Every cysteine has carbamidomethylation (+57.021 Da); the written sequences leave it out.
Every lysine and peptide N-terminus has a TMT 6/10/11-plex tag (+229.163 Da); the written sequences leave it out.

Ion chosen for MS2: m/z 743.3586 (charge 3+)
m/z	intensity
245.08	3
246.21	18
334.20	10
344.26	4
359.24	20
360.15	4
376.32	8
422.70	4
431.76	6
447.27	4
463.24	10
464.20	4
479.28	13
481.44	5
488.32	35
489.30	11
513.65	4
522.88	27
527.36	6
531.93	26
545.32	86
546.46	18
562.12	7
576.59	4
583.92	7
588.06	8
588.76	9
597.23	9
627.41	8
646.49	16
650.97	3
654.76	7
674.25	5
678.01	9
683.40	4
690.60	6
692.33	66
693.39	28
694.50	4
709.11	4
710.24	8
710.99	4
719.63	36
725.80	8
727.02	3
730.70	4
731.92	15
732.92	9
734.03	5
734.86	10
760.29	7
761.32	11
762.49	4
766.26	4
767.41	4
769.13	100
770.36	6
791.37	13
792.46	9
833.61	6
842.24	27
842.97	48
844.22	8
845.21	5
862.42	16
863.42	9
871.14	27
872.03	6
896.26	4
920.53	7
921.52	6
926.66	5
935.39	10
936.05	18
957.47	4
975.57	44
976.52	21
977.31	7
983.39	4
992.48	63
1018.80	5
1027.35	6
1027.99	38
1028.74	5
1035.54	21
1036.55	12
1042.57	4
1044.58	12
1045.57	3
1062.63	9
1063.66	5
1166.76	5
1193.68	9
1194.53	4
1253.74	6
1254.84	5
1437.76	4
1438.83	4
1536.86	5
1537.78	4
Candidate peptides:
  EDTADTLSMDEVFGELAR (confident, 99%)
PTMs: only the fixed ones | Monoisotopic mass: 2227.0517 Da | Mass error: +1.0 ppm | Matched intensity: 61% | Bond coverage: 11 of 17 | Species: Paratrimastix pyriformis | Neutral mass: 2227.054 Da
Fragment assignments: y2 = 246.21, y4 = 488.32, y5 = 545.32, y6 = 692.33, y7 = 791.37, y8 = 920.53, y9 = 1035.54, y10++ = 583.92, y11 = 1253.74, y11++ = 627.41, b5 = 761.32, b6 = 862.42, b7 = 975.57, b8 = 1062.63, b8++ = 531.93, b9 = 1193.68, b9++ = 597.23, b11 = 1437.76, b11++ = 719.63, b12 = 1536.86, b12++ = 769.13, b13++ = 842.24, b14++ = 871.14, y5-H2O = 527.36, b7-H2O = 957.47, b8-H2O = 1044.58, b11-H2O++ = 710.24, y3 or b1 = 359.24, b9-H2O++ or b9-NH3++ = 588.76, b15++ or y17++ = 935.39, y4 isotope = 489.30, y5 isotope = 546.46, y6 isotope = 693.39, b5 isotope = 762.49, b6 isotope = 863.42, b7 isotope = 976.52, y9 isotope = 1036.55, b8-H2O isotope = 1045.57, b8 isotope = 1063.66, b9 isotope = 1194.53, y11 isotope = 1254.84, b11 isotope = 1438.83, b12 isotope = 1537.78

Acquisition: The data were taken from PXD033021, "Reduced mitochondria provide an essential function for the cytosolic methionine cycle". Origin (species): Paratrimastix pyriformis. Recorded for this sample: material: cells; tmt channels: differential centrifugation subcellular fractions (LOPIT). For digestion, trypsin was used. Spectra were recorded on Orbitrap Fusion using CID fragmentation. Fragment tolerance: 0.5 m/z.